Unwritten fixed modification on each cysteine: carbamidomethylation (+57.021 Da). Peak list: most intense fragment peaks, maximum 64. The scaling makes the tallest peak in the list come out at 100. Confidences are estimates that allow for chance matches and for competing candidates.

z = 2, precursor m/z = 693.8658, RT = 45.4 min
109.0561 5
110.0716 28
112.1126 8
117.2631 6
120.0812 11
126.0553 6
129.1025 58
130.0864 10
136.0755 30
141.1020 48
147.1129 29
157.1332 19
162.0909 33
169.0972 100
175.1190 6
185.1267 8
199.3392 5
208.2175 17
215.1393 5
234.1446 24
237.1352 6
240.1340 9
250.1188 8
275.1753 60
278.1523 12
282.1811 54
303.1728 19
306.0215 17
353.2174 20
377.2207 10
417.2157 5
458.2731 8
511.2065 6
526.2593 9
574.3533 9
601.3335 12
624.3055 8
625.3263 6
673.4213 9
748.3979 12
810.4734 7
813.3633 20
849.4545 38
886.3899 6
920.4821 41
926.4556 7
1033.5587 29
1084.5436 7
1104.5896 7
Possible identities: {"(+26.02)-IYNCHVLLNSK": "90%"}
Mass error: +3.2 ppm
Matched intensity: 38%
Backbone bonds with an ion: 9 of 10
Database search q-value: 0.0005
Protein: Deaminated glutathione amidase (NIT1, Q86X76)
Taxon: Homo sapiens
Order not fixed by the main ion series: L8-N9
Peak labels:
- H immonium, 110.0716
- a1+, 112.1126
- y1-H2O+, 129.1025
- y1-NH3+, 130.0864
- Y immonium, 136.0755
- y1+, 147.1129
- y2+, 234.1446
- a2+, 275.1753
- b2+, 303.1728
- b3+, 417.2157
- internal NCHV, 511.2065
- y5+, 574.3533
- y10++, 624.3055
- y6+, 673.4213
- y7+, 810.4734
- b6+, 813.3633
- b7+, 926.4556
- y9+, 1084.5436

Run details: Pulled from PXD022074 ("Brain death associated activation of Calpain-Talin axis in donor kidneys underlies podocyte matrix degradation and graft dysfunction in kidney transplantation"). The sample material stems from Homo sapiens. Sample details: run type: fraction series; material: kidney cortex biopsy, pooled; fraction: gel slice 17. For digestion, trypsin was used. Acquisition was done on Q Exactive HF.